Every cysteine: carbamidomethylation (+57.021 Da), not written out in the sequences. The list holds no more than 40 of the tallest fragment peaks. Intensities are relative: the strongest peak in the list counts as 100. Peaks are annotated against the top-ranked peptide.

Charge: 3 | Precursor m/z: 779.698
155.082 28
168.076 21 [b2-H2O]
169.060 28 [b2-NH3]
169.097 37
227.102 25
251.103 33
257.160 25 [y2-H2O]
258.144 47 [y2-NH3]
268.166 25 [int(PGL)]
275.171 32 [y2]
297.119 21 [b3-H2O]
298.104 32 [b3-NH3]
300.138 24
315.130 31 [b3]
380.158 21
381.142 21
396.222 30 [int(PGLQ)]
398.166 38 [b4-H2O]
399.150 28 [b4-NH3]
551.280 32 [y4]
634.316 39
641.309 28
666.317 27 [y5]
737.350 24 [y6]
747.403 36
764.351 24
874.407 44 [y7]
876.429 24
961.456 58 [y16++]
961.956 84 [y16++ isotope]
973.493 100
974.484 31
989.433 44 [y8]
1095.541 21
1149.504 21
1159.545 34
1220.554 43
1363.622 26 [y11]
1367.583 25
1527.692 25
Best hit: QGETPGLQYNFIDHADFEQK (90%)
Mods: none
Molecular formula: C104H149N27O35
Matched intensity: 52%
Bond coverage: 9 of 19
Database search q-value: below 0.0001
From protein: Guanylate kinase (gmk, P60549)
Residues: 43-62
Organism: Bdellovibrio bacteriovorus
Measured neutral mass: 2336.072 Da

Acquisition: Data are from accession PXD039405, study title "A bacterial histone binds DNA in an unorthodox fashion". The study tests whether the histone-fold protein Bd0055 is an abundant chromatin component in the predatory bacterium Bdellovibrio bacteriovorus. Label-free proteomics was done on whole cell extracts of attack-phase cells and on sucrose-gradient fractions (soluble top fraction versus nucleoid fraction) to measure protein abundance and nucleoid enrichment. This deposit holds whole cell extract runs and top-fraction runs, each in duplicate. Sample conditions: organism: Bdellovibrio bacteriovorus; material: cells; extract: whole cell extract; method: Q Exactive, HCD, 120 min gradient. Digestion enzyme: trypsin. Fragmentation: HCD.